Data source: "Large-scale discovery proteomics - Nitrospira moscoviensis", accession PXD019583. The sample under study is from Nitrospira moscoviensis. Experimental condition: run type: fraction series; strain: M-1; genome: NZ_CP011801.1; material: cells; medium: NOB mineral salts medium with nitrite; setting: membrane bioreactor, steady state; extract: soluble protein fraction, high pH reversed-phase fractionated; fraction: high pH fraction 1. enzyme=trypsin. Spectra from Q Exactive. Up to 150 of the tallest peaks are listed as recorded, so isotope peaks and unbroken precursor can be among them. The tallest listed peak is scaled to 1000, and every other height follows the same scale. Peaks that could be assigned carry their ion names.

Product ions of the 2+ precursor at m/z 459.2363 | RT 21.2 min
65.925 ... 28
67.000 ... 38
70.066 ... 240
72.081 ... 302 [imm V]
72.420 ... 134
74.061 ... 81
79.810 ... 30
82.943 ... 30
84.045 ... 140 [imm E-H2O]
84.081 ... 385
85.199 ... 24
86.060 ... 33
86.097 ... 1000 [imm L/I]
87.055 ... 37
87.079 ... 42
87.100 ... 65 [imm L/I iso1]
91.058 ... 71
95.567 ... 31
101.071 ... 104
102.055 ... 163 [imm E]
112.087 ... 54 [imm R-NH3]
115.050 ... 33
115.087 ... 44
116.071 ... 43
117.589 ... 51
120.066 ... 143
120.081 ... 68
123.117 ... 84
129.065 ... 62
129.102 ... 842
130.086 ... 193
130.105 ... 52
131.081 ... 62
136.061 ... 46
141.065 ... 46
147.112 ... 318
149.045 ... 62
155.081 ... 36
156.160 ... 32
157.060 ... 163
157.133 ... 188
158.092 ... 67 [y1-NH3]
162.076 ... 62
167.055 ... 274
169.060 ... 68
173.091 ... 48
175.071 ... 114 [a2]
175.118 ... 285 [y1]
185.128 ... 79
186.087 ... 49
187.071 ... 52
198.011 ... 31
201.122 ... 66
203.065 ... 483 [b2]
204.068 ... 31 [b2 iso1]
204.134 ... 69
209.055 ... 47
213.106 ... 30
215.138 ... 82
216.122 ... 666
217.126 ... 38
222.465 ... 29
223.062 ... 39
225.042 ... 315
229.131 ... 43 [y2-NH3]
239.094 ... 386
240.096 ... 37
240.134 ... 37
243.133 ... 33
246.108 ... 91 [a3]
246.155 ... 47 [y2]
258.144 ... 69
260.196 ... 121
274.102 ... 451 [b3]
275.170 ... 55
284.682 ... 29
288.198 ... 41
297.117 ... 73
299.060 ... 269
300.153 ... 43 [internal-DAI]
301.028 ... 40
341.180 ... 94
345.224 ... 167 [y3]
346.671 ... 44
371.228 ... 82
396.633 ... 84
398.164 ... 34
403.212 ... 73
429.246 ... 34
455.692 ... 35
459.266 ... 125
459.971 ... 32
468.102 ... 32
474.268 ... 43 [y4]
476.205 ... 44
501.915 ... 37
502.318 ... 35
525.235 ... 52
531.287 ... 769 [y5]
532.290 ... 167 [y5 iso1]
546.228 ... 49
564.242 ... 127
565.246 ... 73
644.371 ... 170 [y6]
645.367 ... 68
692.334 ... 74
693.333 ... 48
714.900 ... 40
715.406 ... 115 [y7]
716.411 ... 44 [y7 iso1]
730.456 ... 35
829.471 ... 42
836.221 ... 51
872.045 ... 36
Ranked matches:
1. SDAIGEVAR - 99%
Modified residues: none
Mass error: -3.7 ppm
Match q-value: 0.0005